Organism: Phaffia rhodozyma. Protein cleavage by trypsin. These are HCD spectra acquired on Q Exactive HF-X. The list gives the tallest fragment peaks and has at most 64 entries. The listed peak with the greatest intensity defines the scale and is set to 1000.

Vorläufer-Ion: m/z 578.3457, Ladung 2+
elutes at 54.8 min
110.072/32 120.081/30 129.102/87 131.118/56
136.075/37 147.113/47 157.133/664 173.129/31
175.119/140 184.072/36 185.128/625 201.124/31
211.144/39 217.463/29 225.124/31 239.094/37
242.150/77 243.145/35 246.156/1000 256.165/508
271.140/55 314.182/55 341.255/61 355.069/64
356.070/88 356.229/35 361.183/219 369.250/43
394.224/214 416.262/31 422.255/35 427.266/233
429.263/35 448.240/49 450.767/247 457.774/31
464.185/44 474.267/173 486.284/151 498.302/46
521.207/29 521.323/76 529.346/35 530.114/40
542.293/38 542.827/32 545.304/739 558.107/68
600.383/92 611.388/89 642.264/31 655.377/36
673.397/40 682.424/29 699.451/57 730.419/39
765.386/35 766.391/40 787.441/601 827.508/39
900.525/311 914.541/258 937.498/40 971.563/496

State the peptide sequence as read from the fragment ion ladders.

The precursor at m/z 578.3457 with charge 2+ has a neutral mass of 1154.677 Da.

y series, C-terminal residue first, counted from water plus a proton (19.018):
y1 175.119: +156.101 = R
y2 246.156: +71.037 = A
y3 361.183: +115.027 = D
y4 474.267: +113.084 = L/I
y5 545.304: +71.037 = A
y(n) 787.441: +242.137 = tentatively E + L/I, or K + N, order unknown
y(n) 900.525: +113.084 = L/I
y(n) 971.563: +71.038 = A
Going from the last y ion to the whole peptide (MH+): 184.12 = tentatively A + L/I, order unknown

b series, reading in from the N-terminus, initial value a proton (1.007):
b2 185.128: +184.121 = tentatively A + L/I, order unknown
b3 256.165: +71.037 = A
b4 369.250: +113.085 = L/I
b(n) 611.388: +242.138 = tentatively E + L/I, or K + N, order unknown
b(n) 682.424: +71.036 = A

Result: [184.121]AL[242.138]ALDAR, incomplete where a mass is shown. Any L could be I.

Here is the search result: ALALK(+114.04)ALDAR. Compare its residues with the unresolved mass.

- AL: calculated 184.121, observed 184.121
- K(+114.04): calculated 242.138, observed 242.138
Peptide mass: 1154.677 Da (calculated).

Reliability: high, 99%
Ion assignments: a2 157.133 | y1 175.119 | b2 185.128 | y2 246.156 | b3 256.165 | int. K(+114.04)A 314.182 | a4 341.255 | int. LK(+114.04) 356.229 | y3 361.183 | b4 369.250 | y6^2+ 394.224 | int. ALK(+114.04) 427.266 | y7^2+ 450.767 | y4 474.267 | y8^2+ 486.284 | int. ALK(+114.04)A 498.302 | int. K(+114.04)ALD 542.293 | y9^2+ 542.827 | y5 545.304 | b5 611.388 | b6 682.424 | y6 787.441 | y7 900.525 | y8 971.563